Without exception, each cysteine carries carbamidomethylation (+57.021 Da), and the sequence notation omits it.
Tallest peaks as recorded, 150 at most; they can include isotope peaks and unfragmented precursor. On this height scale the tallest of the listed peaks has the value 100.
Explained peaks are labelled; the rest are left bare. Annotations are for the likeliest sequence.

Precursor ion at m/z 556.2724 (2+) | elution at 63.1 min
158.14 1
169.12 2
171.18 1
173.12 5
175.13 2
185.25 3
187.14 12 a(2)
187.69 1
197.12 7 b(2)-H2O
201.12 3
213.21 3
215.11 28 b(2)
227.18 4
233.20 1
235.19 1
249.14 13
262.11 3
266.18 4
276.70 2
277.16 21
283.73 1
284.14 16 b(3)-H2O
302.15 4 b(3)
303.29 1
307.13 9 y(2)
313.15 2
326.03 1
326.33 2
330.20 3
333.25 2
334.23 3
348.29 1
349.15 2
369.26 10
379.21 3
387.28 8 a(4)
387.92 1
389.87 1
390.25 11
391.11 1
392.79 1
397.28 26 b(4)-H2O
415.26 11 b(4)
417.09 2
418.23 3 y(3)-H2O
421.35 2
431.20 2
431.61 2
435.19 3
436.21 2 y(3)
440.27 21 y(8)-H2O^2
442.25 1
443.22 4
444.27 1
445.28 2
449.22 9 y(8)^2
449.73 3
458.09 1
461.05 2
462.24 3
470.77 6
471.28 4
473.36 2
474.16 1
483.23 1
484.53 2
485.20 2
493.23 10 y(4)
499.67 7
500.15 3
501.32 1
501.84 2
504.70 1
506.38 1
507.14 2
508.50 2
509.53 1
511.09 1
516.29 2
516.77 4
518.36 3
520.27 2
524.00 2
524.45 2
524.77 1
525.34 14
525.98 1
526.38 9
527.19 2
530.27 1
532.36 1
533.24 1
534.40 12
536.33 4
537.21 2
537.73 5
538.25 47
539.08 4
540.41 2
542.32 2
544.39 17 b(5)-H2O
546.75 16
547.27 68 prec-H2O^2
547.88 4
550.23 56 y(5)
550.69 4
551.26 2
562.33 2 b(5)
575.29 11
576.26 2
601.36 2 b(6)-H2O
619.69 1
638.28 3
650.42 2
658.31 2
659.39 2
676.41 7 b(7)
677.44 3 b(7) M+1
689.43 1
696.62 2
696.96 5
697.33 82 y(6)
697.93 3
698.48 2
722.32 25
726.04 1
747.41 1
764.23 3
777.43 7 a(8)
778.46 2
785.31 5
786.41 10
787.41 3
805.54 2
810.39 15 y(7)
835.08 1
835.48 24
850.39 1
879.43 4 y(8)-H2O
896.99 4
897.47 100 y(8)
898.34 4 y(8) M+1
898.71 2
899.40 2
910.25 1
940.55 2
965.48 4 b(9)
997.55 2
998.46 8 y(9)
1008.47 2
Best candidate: LTSIFGGECK
Est. probability: 99%
Mods: only the fixed ones | Chemical formula: C48H78N12O16S | Calculated monoisotopic mass: 1110.5379 Da | Error: -6.9 ppm | Intensity explained: 54% | Bond coverage: 9 of 9 | Residues whose order the peaks leave open: none

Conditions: Sample origin: Prymnesium parvum. Experimental condition: strain: 12B1; material: lyophilized cell pellet; extract: tryptic peptides (urea/SDS lysate). Enzyme used for proteolysis: trypsin. Peptides were fragmented with CID and the spectra were recorded on Orbitrap Fusion. Fragments were measured at unit resolution, so match them within 0.5 m/z.